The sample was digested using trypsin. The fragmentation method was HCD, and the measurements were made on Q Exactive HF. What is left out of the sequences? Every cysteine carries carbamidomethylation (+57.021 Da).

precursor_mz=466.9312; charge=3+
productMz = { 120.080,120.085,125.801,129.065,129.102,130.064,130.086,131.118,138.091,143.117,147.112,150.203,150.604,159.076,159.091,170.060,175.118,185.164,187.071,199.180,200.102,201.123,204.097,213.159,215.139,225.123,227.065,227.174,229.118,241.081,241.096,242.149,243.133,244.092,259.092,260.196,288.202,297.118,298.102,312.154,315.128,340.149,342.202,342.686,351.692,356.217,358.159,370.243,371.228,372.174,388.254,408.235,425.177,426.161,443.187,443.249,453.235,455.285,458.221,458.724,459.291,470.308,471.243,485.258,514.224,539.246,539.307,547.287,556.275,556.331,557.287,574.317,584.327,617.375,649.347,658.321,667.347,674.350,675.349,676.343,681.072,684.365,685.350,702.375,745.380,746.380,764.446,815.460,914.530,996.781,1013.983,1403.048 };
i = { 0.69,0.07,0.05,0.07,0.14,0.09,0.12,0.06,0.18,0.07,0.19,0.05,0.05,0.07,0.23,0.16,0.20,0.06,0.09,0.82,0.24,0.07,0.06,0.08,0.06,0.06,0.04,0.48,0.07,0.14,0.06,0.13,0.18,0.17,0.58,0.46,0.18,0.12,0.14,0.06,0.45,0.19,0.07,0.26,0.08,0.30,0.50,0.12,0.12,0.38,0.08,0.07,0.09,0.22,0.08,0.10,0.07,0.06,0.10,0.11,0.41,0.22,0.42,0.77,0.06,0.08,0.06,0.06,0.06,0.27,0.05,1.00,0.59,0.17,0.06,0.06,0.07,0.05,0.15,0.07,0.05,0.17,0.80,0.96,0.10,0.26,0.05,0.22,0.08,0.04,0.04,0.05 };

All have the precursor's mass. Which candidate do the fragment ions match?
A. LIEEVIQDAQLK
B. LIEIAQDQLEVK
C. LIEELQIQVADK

Candidate A, LIEEVIQDAQLK. Ion matches (b and y): 14 for A, 3 for B and 5 for C.

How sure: 99%
Peak identities:
m/z 129.102: y1-H2O
m/z 130.086: y1-NH3
m/z 147.112: y1
m/z 159.076: int(DA-CO)
m/z 185.164: int(VI-CO)
m/z 187.071: int(DA)
m/z 199.180: a2
m/z 200.102: int(AQ)
m/z 201.123: int(EV-CO)
m/z 213.159: int(VI)
m/z 215.139: int(IE-CO)
m/z 225.123: int(IE-H2O)
m/z 227.174: b2
m/z 229.118: int(EV)
m/z 241.081: int(EE-H2O)
m/z 242.149: int(IQ)
m/z 243.133: int(IE)
m/z 244.092: int(QD)
m/z 259.092: int(EE)
m/z 260.196: y2
m/z 315.128: int(QDA)
m/z 340.149: int(EEV-H2O)
m/z 342.202: int(EVI)
m/z 342.686: y6-H2O++
m/z 351.692: y6++
m/z 356.217: b3
m/z 358.159: int(EEV)
m/z 370.243: y3-H2O
m/z 371.228: y3-NH3
m/z 372.174: int(IEE)
m/z 388.254: y3
m/z 408.235: y7++
m/z 443.187: int(QDAQ)
m/z 459.291: y4
m/z 471.243: int(IEEV)
m/z 485.258: b4
m/z 556.331: a5
m/z 557.287: y5-NH3
m/z 574.317: y5
m/z 584.327: b5
m/z 684.365: y6-H2O
m/z 685.350: y6-NH3
m/z 702.375: y6
m/z 815.460: y7
m/z 914.530: y8